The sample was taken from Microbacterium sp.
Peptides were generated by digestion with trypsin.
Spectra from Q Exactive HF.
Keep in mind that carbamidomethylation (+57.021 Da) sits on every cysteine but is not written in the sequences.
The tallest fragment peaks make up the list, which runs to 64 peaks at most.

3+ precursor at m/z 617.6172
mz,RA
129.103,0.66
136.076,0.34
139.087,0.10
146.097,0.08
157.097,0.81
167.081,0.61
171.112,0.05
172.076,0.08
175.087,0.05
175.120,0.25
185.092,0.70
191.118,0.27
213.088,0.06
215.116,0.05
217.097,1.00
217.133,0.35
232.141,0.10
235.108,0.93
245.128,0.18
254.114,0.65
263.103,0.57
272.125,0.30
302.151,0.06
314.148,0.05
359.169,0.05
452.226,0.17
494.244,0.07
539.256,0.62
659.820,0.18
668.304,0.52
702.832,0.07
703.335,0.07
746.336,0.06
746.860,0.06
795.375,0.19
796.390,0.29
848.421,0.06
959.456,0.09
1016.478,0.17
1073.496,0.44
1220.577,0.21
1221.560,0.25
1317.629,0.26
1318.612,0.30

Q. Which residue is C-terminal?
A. Arginine, R.

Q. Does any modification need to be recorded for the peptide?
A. None to report.

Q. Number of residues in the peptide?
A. It contains 17 residues.

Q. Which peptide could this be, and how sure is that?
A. FDPSSPFGGYKESGYGR
ID confidence: very strong, 99%

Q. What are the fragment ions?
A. 235.11 a2+, 157.10 PS-CO internal, 185.09 PS internal, 254.11 PSS-H2O internal, 539.26 y5+, 167.08 PS-H2O internal, 263.10 b2+, 668.30 y6+, 1073.50 y10+, 217.13 PF-CO internal, 136.08 immonium Y, 272.13 PSS internal, 796.39 y7+, 1317.63 y12+, 175.12 y1+, 1220.58 y11+, 245.13 PF internal, 452.23 y4+, 1016.48 y9+, 232.14 y2+, 959.46 y8+, 703.34 y13++ isotope, 702.83 y13++, 213.09 DP internal, 302.15 PFG internal, 746.34 y14++, 215.12 y2-NH3+, 359.17 PFGG internal

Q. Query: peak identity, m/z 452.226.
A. It is y4+ at m/z 452.226: the last 4 residues (GYGR), charge 1+.

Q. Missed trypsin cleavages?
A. 1; cleavage was missed after K11.

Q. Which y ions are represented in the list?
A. y1, y2, y4, y5, y6, y7, y8, y9, y10, y11, y12, y13 and y14.

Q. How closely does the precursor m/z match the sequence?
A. Calculation gives m/z 617.6163, hence an error of +1.4 ppm.